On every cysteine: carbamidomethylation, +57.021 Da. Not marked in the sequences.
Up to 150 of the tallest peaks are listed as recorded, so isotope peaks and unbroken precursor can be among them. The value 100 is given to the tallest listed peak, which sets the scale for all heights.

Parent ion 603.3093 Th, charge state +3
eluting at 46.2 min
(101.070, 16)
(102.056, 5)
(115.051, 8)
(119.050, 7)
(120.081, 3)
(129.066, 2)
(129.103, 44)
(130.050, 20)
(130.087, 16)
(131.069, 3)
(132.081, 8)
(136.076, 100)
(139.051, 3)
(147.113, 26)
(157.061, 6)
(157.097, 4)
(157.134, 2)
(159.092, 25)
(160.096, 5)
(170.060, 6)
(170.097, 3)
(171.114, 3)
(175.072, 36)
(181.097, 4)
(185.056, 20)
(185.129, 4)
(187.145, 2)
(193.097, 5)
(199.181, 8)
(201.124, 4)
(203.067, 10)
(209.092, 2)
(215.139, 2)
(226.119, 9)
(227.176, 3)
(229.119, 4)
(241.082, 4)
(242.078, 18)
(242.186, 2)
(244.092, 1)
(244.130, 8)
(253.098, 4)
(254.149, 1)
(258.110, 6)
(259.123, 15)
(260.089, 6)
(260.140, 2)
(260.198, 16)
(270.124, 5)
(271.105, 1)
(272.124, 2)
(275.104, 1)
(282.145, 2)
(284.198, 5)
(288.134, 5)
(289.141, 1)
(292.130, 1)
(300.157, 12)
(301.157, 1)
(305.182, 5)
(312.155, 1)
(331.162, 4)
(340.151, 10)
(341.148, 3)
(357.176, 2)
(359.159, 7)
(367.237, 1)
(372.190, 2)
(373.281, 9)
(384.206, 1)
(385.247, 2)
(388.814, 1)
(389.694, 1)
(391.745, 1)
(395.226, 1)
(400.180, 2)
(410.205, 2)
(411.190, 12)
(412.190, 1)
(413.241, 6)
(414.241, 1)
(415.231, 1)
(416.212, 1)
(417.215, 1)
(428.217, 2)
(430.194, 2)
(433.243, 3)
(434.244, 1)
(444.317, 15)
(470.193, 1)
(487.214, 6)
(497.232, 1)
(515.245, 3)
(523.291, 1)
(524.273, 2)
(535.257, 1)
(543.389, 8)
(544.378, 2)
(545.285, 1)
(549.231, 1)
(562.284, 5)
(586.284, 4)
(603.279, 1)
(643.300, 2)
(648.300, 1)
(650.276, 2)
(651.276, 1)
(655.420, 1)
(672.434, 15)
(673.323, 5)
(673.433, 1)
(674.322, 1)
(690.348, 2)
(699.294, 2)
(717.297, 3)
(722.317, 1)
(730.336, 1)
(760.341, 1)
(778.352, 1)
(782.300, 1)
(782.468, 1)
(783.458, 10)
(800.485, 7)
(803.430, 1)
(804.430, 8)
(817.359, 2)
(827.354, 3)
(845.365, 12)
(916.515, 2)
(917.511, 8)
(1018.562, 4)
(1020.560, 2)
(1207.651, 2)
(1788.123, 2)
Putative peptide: DSGVDKDAGYQEVALIK (confidence 99%)
Modified residues: none
Calculated mass: 1806.9000 Da
Error: +3.4 ppm
Matched intensity: 64%
Backbone bonds with an ion: 13 of 16
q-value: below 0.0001
Protein match: Phosphoribosylformylglycinamidine cyclo-ligase (purM, A0A0B7GSA3)
Location: 7-23
Fragment ions:
Q immonium: 101.070
E immonium: 102.056
internal-AG: 129.066
y1-H2O: 129.103
y1-NH3: 130.087
Y immonium: 136.076
y1: 147.113
internal-GV: 157.097
internal-AL-CO: 157.134
internal-VA: 171.114
a2: 175.072
b2-H2O: 185.056
internal-AL: 185.129
y3++: 187.145
internal-LI-CO: 199.181
internal-EV-CO: 201.124
b2: 203.067
internal-LI: 227.176
internal-EV: 229.119
b3-H2O: 242.078
y2-H2O: 242.186
internal-DAG: 244.092
internal-DK: 244.130
internal-QE: 258.110
b3: 260.089
y2: 260.198
internal-GVD: 272.124
internal-EVA-H2O: 282.145
internal-VAL: 284.198
internal-YQ: 292.130
internal-EVA: 300.157
internal-EVA isotope: 301.157
a4: 331.162
b4-H2O: 341.148
internal-QEV: 357.176
b4: 359.159
internal-KDAG: 372.190
y3: 373.281
y7-H2O++: 391.745
internal-EVAL: 413.241
internal-EVAL isotope: 414.241
internal-QEVA: 428.217
internal-DKDA: 430.194
y4: 444.317
y5: 543.389
y6: 672.434
y6 isotope: 673.433
b7-H2O: 699.294
b7: 717.297
y7-H2O: 782.468
y7-NH3: 783.458
y7: 800.485
y15++: 803.430
b9-H2O: 827.354
b9: 845.365
y9: 1020.560

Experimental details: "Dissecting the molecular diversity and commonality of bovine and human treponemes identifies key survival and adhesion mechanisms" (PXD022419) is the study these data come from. Sample details: material: cell pellet. Protein digestion was performed with trypsin. MS used: Q Exactive.